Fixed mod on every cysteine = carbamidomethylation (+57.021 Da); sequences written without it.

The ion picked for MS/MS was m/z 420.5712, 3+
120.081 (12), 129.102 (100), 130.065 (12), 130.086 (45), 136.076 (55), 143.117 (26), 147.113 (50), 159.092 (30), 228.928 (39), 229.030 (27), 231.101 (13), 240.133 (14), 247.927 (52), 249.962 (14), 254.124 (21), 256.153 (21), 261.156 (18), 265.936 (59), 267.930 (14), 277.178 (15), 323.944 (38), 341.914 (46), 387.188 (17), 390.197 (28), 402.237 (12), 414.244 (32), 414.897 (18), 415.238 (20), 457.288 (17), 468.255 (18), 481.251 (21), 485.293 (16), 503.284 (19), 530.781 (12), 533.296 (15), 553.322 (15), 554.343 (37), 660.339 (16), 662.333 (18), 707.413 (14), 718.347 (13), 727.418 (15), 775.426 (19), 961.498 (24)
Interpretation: KAVWLEKEEK (confidence 99%)
Elemental formula: C58H94N14O17
Explained intensity: 37%
Bonds covered: 6 of 9
Protein's organism: Homo sapiens
Precursor neutral mass: 1258.692 Da
Residues the ladder does not order: K1-A2, K7-E9
Fragment matches: y1-H2O = 129.10; y1 = 147.11; y1-NH3 = 130.09; immonium W = 159.09; y7 = 961.50; y7^2+ = 481.25; y6 = 775.43; b4-NH3 = 468.26; precursor-NH3^3+ = 414.90; y5 = 662.33; y3-H2O = 387.19; b4 = 485.29; y4 = 533.30; b6 = 727.42; y8^2+ = 530.78

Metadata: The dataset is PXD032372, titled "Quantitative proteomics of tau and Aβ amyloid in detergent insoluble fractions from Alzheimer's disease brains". The specimen is from Homo sapiens. Sample details: material: frontal cortex; clinical group: Alzheimer's disease. The digestion used trypsin. The instrument in this experiment was Orbitrap Eclipse; ions were fragmented by HCD.